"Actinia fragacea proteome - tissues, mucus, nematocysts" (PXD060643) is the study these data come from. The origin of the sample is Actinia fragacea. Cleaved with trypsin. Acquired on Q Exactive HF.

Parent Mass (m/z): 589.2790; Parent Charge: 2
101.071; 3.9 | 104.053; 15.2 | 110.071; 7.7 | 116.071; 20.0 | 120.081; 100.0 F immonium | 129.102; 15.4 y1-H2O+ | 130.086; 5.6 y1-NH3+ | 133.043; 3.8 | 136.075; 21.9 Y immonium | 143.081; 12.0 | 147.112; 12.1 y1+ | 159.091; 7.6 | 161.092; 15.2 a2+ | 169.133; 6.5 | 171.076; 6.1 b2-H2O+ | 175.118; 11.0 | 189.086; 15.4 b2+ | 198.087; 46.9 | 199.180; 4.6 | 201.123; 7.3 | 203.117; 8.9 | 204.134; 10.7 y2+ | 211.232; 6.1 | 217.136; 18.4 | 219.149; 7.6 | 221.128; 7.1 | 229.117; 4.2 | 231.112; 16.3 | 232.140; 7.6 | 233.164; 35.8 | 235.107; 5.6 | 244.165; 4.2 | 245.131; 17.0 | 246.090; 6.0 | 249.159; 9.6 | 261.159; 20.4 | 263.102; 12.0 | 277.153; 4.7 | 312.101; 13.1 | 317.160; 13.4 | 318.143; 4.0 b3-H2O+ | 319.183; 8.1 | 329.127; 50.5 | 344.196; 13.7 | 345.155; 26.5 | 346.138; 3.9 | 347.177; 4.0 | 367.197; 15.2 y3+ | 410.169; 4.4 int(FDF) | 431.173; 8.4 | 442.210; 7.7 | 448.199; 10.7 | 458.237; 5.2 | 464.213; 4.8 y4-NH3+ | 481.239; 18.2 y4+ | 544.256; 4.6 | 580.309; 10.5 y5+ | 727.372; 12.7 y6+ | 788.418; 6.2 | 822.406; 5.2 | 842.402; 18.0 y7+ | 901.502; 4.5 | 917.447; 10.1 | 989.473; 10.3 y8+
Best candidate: STFDFVNYGK - 0.99
Chemical formula: C55H76N12O17; Bond coverage: 8 of 9; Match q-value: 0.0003; Protein: Phospholipase A2 (LOC116290831, A0A6P8HBI3); Location: 69-78; Neutral mass: 1176.543 Da; Stretches of unproven order: S1-T2